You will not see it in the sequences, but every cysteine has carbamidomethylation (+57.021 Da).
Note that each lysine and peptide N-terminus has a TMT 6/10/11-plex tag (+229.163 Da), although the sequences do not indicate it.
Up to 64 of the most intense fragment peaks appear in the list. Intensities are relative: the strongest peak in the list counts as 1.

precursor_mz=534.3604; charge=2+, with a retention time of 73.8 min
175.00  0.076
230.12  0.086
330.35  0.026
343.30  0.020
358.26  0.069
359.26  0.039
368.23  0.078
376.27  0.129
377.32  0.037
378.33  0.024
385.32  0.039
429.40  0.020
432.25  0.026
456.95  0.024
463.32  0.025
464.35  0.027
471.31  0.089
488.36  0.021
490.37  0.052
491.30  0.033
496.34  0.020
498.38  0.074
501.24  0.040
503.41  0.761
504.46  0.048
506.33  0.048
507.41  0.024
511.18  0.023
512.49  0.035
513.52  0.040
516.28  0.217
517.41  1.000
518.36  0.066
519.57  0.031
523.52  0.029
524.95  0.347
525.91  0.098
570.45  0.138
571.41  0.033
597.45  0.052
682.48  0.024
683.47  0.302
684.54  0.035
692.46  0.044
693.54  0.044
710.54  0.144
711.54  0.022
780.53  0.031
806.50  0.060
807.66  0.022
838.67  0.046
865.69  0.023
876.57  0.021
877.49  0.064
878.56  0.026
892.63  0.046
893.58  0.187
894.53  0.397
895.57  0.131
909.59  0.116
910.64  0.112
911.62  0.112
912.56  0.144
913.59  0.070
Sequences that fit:
1. QLVLPLR, confident, 99%
Modifications: only the fixed ones
Share of listed intensity explained: 28%
Cleavages seen: 6 of 6
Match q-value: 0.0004
Protein: histidine kinase (Synpcc7942_B2646, P72560)
Protein positions: 151-157
Species: Synechococcus elongatus
Neutral mass: 1066.706 Da
Order taken from the database: none
Ions assigned:
ion	m/z
y3	385.32
y4	498.38
y5	597.45
y6	710.54
b1	358.26
b2	471.31
b3	570.45
b4	683.47
b5	780.53
b6	893.58
y3-17	368.23
y6-18	692.46
y6-17	693.54
b6-17	876.57
a1	330.35
p-18^2+	524.95
b3 M+1	571.41
b4 M+1	684.54
y6 M+1	711.54

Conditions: Taxon: Synechococcus elongatus PCC 7942 = FACHB-805. Conditions of this sample: strain: PCC 7942; time: dusk; extract: soluble supernatant fraction. Digestion: trypsin. Measured on Orbitrap Fusion Lumos (CID). Expect fragment mass errors of up to 0.5 m/z.